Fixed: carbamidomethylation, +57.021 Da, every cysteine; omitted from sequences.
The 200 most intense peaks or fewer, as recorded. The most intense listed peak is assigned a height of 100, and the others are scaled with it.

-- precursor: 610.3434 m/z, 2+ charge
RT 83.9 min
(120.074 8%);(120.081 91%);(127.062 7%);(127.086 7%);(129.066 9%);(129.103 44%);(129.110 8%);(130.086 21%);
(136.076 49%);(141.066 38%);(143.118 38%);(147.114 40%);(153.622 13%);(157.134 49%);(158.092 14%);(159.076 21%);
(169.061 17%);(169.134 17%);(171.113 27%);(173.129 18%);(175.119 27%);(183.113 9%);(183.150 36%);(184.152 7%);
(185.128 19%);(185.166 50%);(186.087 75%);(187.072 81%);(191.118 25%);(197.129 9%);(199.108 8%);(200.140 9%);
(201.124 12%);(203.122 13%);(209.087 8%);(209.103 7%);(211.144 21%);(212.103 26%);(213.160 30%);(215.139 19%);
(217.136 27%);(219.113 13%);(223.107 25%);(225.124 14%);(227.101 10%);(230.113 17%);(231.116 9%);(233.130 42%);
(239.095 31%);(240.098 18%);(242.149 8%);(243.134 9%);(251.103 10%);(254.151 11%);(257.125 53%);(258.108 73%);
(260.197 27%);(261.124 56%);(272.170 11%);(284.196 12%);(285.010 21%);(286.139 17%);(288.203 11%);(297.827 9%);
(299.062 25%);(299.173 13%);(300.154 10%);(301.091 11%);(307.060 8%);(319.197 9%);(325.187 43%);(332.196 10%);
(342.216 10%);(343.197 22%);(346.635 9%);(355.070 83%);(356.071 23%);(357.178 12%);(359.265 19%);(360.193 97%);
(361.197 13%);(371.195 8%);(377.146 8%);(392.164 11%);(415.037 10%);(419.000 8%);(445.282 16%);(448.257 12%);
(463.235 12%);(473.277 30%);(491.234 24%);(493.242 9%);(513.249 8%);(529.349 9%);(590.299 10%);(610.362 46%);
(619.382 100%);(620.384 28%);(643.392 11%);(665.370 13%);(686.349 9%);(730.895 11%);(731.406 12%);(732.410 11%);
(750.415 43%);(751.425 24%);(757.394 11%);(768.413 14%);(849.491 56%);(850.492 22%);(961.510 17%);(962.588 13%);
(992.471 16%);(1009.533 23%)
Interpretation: AN(+0.98)AIVMPYVIK (leaning, 80%); alternatively ANAIVMPYVIK via the M+1 peak (doubtful, 15%)
Either deamidation, or the instrument picked a heavier isotope.
Observed mass: 1218.672 Da
Matched peaks, taking the likeliest candidate: 147.114 is y1, 260.197 is y2, 359.265 is y3, 619.382 is y5, 750.415 is y6, 849.491 is y7, 187.072 is b2, 258.108 is b3, 371.195 is b4, 129.103 is y1-H2O, 130.086 is y1-NH3, 473.277 is y8-NH3^2, 169.061 is b2-H2O, 159.076 is a2, 230.113 is a3, 343.197 is a4, 284.196 is internal-AIV, 300.154 is internal-N(+0.98)AI, 360.193 is internal-PYV, 392.164 is internal-MPY, 491.234 is internal-VMPY, 136.076 is imm Y, 361.197 is internal-PYV isotope, 620.384 is y5 isotope, 751.425 is y6 isotope, 850.492 is y7 isotope

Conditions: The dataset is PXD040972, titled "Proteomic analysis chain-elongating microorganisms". A chain-elongating enrichment culture dominated by Clostridium kluyveri was grown in batch bioreactors with ethanol as the only substrate (or with added acetate or butyrate) to test whether the catabolic stoichiometry shifts, for example to direct ethanol-to-hexanoate conversion. Whole-cell shotgun proteomics compared biomass from the inoculum with samples taken at the start of later metabolic phases of the ethanol-only batch, each injected in technical replicate. Recorded for this sample: organism: Clostridium kluyveri-dominated enrichment culture; material: cell pellet; medium: mineral medium. Protein digestion was performed with trypsin. Acquisition details: instrument Q Exactive, fragmentation HCD.